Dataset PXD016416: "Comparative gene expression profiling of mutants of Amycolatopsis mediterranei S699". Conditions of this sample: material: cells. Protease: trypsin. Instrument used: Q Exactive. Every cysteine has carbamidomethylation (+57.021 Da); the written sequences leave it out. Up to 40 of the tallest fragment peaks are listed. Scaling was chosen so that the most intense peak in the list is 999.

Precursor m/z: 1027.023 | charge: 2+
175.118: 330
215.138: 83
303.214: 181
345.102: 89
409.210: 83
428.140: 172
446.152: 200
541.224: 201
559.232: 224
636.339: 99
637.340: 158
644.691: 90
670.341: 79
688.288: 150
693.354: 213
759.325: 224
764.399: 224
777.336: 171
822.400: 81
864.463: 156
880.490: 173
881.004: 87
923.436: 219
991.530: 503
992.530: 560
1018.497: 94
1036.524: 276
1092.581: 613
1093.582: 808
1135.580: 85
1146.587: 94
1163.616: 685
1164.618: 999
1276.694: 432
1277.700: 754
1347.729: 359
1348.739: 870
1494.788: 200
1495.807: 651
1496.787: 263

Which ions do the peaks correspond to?
y1 +R = 175.118 | y2 +K = 303.214 | y5 +FGE = 636.339 | y6 +Q = 764.399 | y9 +GAV = 991.530 | y10 +T = 1092.581 | y11 +A = 1163.616 | y12 +L = 1276.694 | y13 +A = 1347.729 | y14 +F = 1494.788 | b4 = 345.102 | b5 +T = 446.152 | b6 +L = 559.232 | b8 +FA = 777.336 | y11-NH3 = 1146.587 | b5-H2O = 428.140 | b6-H2O = 541.224 | b7-H2O = 688.288 | b8-H2O = 759.325 | prec-NH3²⁺ = 1018.497 | internal TL = 215.138 | y9 iso1 = 992.530 | y10 iso1 = 1093.582

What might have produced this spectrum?
#1 GGDDTLFALATGAVQFGEKR (almost certain, 99%)

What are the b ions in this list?
b4, b5, b6 and b8.

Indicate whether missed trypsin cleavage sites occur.
Yes: after K19 (1 in all).

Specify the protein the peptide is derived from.
Large ribosomal subunit protein bL27 (rpmA, A0A9R0P377), residues 54 to 73.

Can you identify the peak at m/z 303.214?
The ion at m/z 303.214 is y2, corresponding to the last 2 residues (KR), charge 1+.